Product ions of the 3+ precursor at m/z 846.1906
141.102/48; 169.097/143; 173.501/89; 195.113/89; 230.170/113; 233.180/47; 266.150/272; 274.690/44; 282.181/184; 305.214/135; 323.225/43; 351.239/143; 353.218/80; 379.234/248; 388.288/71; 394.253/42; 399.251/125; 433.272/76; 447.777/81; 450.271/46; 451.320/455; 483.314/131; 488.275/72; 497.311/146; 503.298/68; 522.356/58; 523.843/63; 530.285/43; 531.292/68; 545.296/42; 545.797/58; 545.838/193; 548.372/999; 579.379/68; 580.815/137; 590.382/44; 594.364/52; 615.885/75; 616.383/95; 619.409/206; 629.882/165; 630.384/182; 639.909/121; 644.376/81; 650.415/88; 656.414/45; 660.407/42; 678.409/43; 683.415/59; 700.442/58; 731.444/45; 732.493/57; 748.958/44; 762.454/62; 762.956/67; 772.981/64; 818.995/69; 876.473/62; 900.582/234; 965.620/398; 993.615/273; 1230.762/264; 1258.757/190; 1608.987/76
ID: [TMTpro]-RAPAPPVPPAPPALPALAPK[TMTpro]
Est. probability: 99%
Formula: C108[13C]14H200N26[15N]4O27 | Precursor mass error: -2.0 ppm | Bond coverage: 14 of 19 | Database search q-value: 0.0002 | Measured neutral mass: 2535.550 Da | Residues the ladder does not order: R1-A4, P12-A13, P15-A16
Fragment matches:
* 141.102 = AP-CO internal
* 169.097 = AP internal
* 195.113 = PP internal
* 266.150 = PAP internal
* 274.690 = y2^2
* 282.181 = PAL internal
* 305.214 = intact tag
* 353.218 = ALPA internal
* 379.234 = PPAL internal
* 399.251 = b5^2
* 447.777 = b6^2
* 450.271 = PALPA internal
* 451.320 = y1
* 497.311 = b7^2
* 531.292 = PPAPPA internal
* 545.838 = b8^2
* 548.372 = y2
* 594.364 = b9^2
* 619.409 = y3
* 629.882 = b10^2
* 630.384 = b10^2 13C
* 639.909 = y10^2
* 678.409 = b11^2
* 683.415 = b4-NH3
* 700.442 = b4
* 732.493 = y4
* 762.454 = b13^2
* 762.956 = b13^2 13C
* 818.995 = b14^2
* 900.582 = y6
* 965.620 = a7
* 993.615 = b7
* 1230.762 = a10
* 1258.757 = b10

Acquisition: The sample derives from Rattus norvegicus. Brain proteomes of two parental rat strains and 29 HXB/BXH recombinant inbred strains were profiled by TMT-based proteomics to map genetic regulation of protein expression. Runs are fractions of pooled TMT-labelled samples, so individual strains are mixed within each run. Digested with trypsin. Acquired on Orbitrap Fusion with HCD.